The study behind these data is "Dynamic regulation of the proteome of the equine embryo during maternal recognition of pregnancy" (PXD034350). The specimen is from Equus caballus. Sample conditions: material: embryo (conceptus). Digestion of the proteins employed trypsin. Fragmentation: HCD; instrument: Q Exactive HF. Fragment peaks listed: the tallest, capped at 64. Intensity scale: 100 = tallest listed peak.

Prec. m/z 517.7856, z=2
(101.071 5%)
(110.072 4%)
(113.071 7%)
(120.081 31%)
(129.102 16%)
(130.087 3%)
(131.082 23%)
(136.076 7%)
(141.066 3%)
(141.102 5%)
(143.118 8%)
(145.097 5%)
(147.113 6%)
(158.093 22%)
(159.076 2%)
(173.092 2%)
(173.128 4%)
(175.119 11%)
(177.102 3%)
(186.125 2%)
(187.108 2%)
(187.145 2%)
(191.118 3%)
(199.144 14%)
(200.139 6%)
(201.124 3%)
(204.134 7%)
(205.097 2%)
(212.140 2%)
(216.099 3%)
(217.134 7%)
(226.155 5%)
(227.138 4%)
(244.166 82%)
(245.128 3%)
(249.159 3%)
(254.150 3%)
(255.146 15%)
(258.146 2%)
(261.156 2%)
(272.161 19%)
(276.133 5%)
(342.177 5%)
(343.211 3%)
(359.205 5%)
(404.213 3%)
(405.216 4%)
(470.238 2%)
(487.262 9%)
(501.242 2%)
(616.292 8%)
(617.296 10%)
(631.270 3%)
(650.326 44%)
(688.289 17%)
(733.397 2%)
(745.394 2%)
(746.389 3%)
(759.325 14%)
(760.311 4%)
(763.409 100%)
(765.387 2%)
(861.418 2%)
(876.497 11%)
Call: [+57.0215]-TIIYQSPR
Estimated probability: 85%
Next best: nothing close
Chemical formula: C46H75N13O14 | Calculated mass: 1033.5556 Da | Error: +1.0 ppm | Intensity explained: 61% | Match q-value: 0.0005 | Species: Equus caballus
Ions assigned:
- 175.12: y1
- 359.21: y3
- 487.26: y4
- 650.33: y5
- 876.50: y7
- 159.08: b1
- 272.16: b2
- 763.41: b6
- 158.09: y1-NH3
- 255.15: y2-NH3
- 342.18: y3-NH3
- 470.24: y4-NH3
- 746.39: y6-NH3
- 254.15: b2-H2O
- 745.39: b6-H2O
- 131.08: a1
- 244.17: a2
- 216.10: int. QS
- 405.22: int. IYQ
- 101.07: immonium Q
- 136.08: immonium Y